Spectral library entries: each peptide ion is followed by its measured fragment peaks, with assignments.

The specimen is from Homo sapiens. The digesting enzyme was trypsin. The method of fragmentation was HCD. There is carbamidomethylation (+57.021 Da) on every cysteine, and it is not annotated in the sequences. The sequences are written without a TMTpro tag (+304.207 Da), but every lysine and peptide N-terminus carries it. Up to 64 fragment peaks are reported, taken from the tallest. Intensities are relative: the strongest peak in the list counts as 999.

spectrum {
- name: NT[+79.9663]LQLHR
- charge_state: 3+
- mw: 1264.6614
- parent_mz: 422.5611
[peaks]
294.195 [999]
553.318 [917] (y4)
175.119 [865] (y1)
419.256 [740] (b1)
425.261 [717] (y3)
502.293 [692] (b2-H3PO4)
536.292 [521] (y4-NH3)
312.177 [460] (y2)
305.213 [340] (whole tag)
615.377 [336] (b3-H3PO4)
295.151 [186] (y2-NH3)
169.133 [169]
141.138 [167]
280.197 [163]
587.382 [150]
124.112 [139]
229.140 [133]
251.650 [128]
158.092 [120] (y1-NH3)
271.684 [118]
391.261 [112] (a1)
251.150 [112] (LH internal)
451.319 [109]
535.308 [107] (y4-H2O)
322.240 [106]
252.145 [104]
666.402 [100] (y5)
268.650 [99] (y4-NH3^2)
285.682 [97]
743.435 [92] (b4-H3PO4)
156.592 [91] (y2^2)
227.844 [91]
197.128 [83]
459.287 [81]
389.902 [78] (p-H3PO4^3)
519.266 [74]
268.158 [74]
379.208 [71] (QLH internal)
408.235 [68] (y3-NH3)
538.350 [68]
294.167 [62] (y2-H2O)
136.039 [61]
476.314 [57]
362.182 [57]
166.061 [53]
125.071 [52]
277.140 [52]
278.124 [51]
156.076 [51]
153.065 [49]
243.137 [49]
518.281 [49]
388.286 [47]
485.266 [47]
155.081 [46]
152.107 [46]
749.439 [46] (y6-H3PO4)
563.303 [45]
230.170 [45]
375.223 [45] (y6-H3PO4^2)
213.134 [45] (y3^2)
155.092 [44]
174.055 [43]
334.186 [42]
}
Match confidence: 99%

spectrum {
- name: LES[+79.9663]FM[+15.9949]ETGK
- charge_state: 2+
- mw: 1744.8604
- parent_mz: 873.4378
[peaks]
792.448 [999]
824.448 [973] (p-H3PO4^2)
451.318 [306] (y1)
841.436 [278] (p-CH4SO^2)
305.213 [240] (whole tag)
833.454 [225]
418.297 [211] (b1)
230.170 [201]
801.454 [199]
323.224 [184]
1423.753 [169]
227.844 [165]
508.340 [148] (y2)
1487.751 [132]
609.388 [131] (y3)
1422.756 [128]
815.442 [128]
735.434 [127]
547.340 [122] (b2)
175.119 [121]
616.361 [117] (b3-H3PO4)
1428.769 [106]
388.286 [106]
1486.757 [102]
390.302 [99] (a1)
1426.765 [96]
233.180 [92]
120.080 [91] (imm F)
1491.763 [80]
763.429 [80] (b4-H3PO4)
864.427 [77] (p-H2O^2)
1490.763 [72]
1421.762 [72]
241.081 [68]
1166.597 [67]
136.075 [64]
155.081 [57]
392.245 [55]
167.081 [54]
1485.762 [54]
846.464 [53]
213.087 [53]
738.429 [52] (y4)
548.370 [52]
199.071 [50]
720.419 [48] (y4-H2O)
1032.532 [48] (y6)
665.414 [47]
232.176 [46]
821.465 [45] (y5-CH4SO)
968.535 [44] (y6-CH4SO)
789.442 [43]
783.443 [39]
550.387 [38]
169.133 [38]
227.102 [37]
461.339 [36]
272.171 [35]
1101.551 [35] (y7-H3PO4)
181.060 [34]
1230.589 [34] (y8-H3PO4)
1086.493 [33]
1256.656 [33]
195.076 [33]
}
Match confidence: 99%

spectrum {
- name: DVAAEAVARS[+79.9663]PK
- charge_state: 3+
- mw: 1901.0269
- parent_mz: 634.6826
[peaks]
602.844 [999]
602.022 [295] (p-H3PO4^3)
175.118 [202]
417.244 [185]
608.026 [184]
548.371 [144] (y2)
1049.562 [136]
1044.545 [122]
1043.546 [122]
716.391 [121]
788.444 [115]
628.848 [107] (b10-H3PO4^2)
1048.558 [99]
822.461 [90]
536.300 [87]
1047.556 [83]
821.963 [69]
824.969 [64]
230.170 [62]
873.500 [56]
825.407 [55]
852.443 [54]
669.329 [50] (b10-NH3^2)
305.213 [49] (whole tag)
790.423 [47] (b5)
1042.548 [46]
451.318 [45] (y1)
420.240 [44] (b1)
861.460 [41] (b6)
817.437 [40]
800.412 [39]
475.318 [37]
590.345 [37] (b3)
661.382 [36] (b4)
1108.541 [36]
594.336 [36] (b9^2)
830.968 [34]
457.250 [32]
1113.556 [32]
833.975 [31]
388.286 [31]
821.466 [31]
872.999 [30]
627.332 [30]
1483.778 [30]
585.326 [30] (b9-H2O^2)
871.449 [30]
158.092 [29]
276.215 [28]
657.318 [28]
833.472 [27] (a6)
233.179 [27]
227.845 [26]
783.371 [25]
1493.817 [24]
1107.533 [23]
1107.610 [23]
269.124 [23]
519.308 [23] (b2)
874.456 [22]
960.529 [22] (b7)
1106.607 [22]
589.333 [22]
1481.779 [22]
}
Match confidence: 99%

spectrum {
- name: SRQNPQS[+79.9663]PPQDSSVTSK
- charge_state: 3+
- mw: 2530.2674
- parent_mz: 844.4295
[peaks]
811.768 [999] (p-H3PO4^3)
542.793 [617] (b7-H3PO4^2)
1084.578 [443] (b7-H3PO4)
675.363 [360] (y10^2)
1349.718 [249] (y10)
639.398 [249] (y3)
912.529 [172] (y6)
790.446 [171] (b4)
817.772 [167]
1139.589 [160]
227.838 [153]
538.350 [131] (y2)
761.387 [126] (b11-H3PO4^2)
451.318 [101] (y1)
1136.583 [94]
773.420 [93] (b4-NH3)
805.764 [90]
1138.587 [82] (y8-NH3)
1015.557 [81] (b6)
395.727 [78] (b4^2)
1027.557 [77] (y7)
230.170 [76]
838.423 [74] (p-H2O^3)
227.847 [73]
825.496 [72] (y5)
1252.667 [71] (y9)
508.283 [71] (b6^2)
738.464 [69] (y4)
438.197 [68] (PPQD internal)
591.320 [64] (b8-H3PO4^2)
305.213 [62] (whole tag)
848.420 [60] (b13-H3PO4^2)
1130.580 [57]
987.561 [55] (a6)
1186.071 [50]
226.118 [49] (PQ internal)
577.321 [49]
1067.551 [47]
929.461 [47]
1128.568 [45]
810.375 [45] (b11^2)
928.456 [44]
1188.077 [43]
1102.589 [43]
494.285 [42]
341.145 [41] (PQD internal)
295.140 [40]
264.133 [39]
703.875 [39] (b10-H3PO4^2)
752.871 [38]
1521.774 [36] (b11-H3PO4)
167.081 [36]
924.441 [35]
998.529 [35] (b6-NH3)
811.434 [33]
762.451 [33] (a4)
548.345 [32] (b2)
551.797 [32]
839.412 [31]
676.404 [31] (b3)
1146.085 [31]
1155.612 [30] (y8)
1194.599 [30]
1185.568 [30]
}
Match confidence: 99%

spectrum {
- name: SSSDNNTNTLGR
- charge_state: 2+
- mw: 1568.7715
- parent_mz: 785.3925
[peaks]
155.081 [999]
268.165 [876]
889.445 [768] (y8)
175.119 [705] (y1)
381.249 [408]
1414.655 [328]
1409.639 [323]
767.457 [288]
1408.640 [265]
1413.653 [253]
158.092 [236] (y1-NH3)
688.415 [232]
453.289 [230]
1412.648 [225]
240.170 [208]
681.335 [191] (b4)
452.285 [149]
227.844 [126]
354.258 [125]
316.161 [111]
1407.640 [107]
353.254 [105]
1004.471 [99] (y9)
522.309 [99]
387.197 [98]
776.385 [87] (p-H2O^2)
958.465 [85]
229.129 [83]
872.417 [81] (y8-NH3)
743.446 [81]
246.156 [80]
755.457 [78]
216.097 [69]
1391.616 [64]
986.462 [63] (y9-H2O)
754.860 [62]
584.320 [62]
230.170 [61]
159.076 [59]
1178.536 [58] (y11)
521.306 [57]
915.428 [54]
392.244 [53] (b1)
1397.634 [53]
540.320 [53]
1396.641 [53]
232.139 [53] (y2)
333.188 [50]
185.128 [49]
404.224 [47]
215.114 [47] (y2-NH3)
1395.631 [46]
479.277 [46] (b2)
845.420 [45]
518.310 [43]
593.346 [43]
909.420 [43] (b6)
795.379 [43] (b5)
501.284 [42]
687.412 [42]
1265.570 [40]
272.160 [40] (TLG internal)
197.128 [40]
345.224 [39] (y3)
}
Match confidence: 99%